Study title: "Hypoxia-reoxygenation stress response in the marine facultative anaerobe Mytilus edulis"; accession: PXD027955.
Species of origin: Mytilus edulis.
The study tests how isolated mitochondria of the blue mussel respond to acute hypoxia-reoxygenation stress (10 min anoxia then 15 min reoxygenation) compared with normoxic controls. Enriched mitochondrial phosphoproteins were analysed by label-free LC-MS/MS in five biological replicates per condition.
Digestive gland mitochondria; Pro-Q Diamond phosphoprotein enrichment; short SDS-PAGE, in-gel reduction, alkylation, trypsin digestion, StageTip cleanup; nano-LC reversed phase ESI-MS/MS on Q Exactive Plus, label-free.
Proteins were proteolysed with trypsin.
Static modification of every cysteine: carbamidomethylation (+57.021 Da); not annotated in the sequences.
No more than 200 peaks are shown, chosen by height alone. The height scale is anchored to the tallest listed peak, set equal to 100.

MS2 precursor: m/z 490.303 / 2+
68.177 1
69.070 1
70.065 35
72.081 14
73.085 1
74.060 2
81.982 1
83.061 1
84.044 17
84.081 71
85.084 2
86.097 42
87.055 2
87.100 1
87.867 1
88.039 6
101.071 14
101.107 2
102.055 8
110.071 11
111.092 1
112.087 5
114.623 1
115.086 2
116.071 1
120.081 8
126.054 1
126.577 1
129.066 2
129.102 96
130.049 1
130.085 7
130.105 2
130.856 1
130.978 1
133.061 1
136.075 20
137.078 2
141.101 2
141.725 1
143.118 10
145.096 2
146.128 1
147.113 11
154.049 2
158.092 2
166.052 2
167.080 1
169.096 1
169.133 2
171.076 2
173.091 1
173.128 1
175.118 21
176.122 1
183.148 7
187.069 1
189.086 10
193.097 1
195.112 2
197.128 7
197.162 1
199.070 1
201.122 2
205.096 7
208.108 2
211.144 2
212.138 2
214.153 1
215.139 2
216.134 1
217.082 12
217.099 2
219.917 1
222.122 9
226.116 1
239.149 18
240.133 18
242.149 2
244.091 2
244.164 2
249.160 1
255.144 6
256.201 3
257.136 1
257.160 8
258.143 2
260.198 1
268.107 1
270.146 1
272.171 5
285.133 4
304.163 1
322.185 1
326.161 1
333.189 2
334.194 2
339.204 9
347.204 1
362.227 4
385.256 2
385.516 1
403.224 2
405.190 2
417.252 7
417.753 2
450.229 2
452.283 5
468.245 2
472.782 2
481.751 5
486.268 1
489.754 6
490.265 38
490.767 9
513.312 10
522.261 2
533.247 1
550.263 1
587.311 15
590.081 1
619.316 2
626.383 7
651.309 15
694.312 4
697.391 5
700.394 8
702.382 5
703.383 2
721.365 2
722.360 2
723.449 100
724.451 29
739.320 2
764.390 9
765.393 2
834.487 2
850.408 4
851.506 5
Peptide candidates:
1. KQPIQLPR | 99%
Backbone bonds with an ion: 6 of 7
Measured neutral mass: 978.591 Da
Peaks accounted for: imm. P at 70.065; imm. Q-NH3 at 84.044; imm. K-NH3 at 84.081; imm. K-NH3 isotope at 85.084; imm. L/I at 86.097; imm. L/I isotope at 87.100; imm. Q at 101.071; a1 at 101.107; imm. R-NH3 at 112.087; y1-NH3 at 158.092; y1 at 175.118; y1 isotope at 176.122; b2-H2O at 239.149; b2-NH3 at 240.133; y2-NH3 at 255.144; b2 at 257.160; y2 at 272.171; internal-QPI at 339.204; y6(2+) at 362.227; y3 at 385.256; internal-PIQL at 452.283; y4 at 513.312; y6 at 723.449; y6 isotope at 724.451; y7-NH3 at 834.487; y7 at 851.506